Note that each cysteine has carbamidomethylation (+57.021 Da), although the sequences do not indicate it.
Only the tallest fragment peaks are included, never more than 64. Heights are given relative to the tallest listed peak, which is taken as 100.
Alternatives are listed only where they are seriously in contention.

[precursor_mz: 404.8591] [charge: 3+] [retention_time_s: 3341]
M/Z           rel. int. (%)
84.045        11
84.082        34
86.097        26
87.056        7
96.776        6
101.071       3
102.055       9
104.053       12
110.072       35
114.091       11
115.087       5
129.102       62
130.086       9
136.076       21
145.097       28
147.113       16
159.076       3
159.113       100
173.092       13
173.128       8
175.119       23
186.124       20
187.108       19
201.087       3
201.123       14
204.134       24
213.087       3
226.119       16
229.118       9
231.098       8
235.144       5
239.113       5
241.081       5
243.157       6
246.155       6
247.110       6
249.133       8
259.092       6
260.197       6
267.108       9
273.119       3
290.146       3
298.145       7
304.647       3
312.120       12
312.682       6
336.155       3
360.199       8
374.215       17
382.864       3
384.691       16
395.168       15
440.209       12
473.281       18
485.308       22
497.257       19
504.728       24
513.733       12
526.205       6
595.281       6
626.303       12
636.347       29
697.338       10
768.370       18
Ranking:
- SVEEAAEHNAR | 99%
PTMs: none; Elemental formula: C48H77N17O20; Calculated mass: 1211.5531 Da; Precursor error: +2.0 ppm; Intensity explained: 39%; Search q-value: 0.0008; Neutral mass: 1211.555 Da; Termini: one end was not made by the enzyme; Residues whose order the peaks leave open: S1-V2
Peak assignments:
y_1+ +R: 175.12
y_2+ +A: 246.16
y_3+ +N: 360.20
y_4+ +H: 497.26
y_4++: 249.13
y_5+ +E: 626.30
y_6+ +A: 697.34
y_7+ +A: 768.37
y_7++: 384.69
y_9++ +EE: 513.73
b_2+ +SV: 187.11
y_5-H2O++: 304.65
y_8-H2O++: 440.21
y_9-H2O++: 504.73
a_2+: 159.11
imm. E-H2O: 84.05
imm. N: 87.06
imm. E: 102.06
imm. H: 110.07

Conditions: Digest: trypsin. Precursors were fragmented using HCD; instrument: Q Exactive.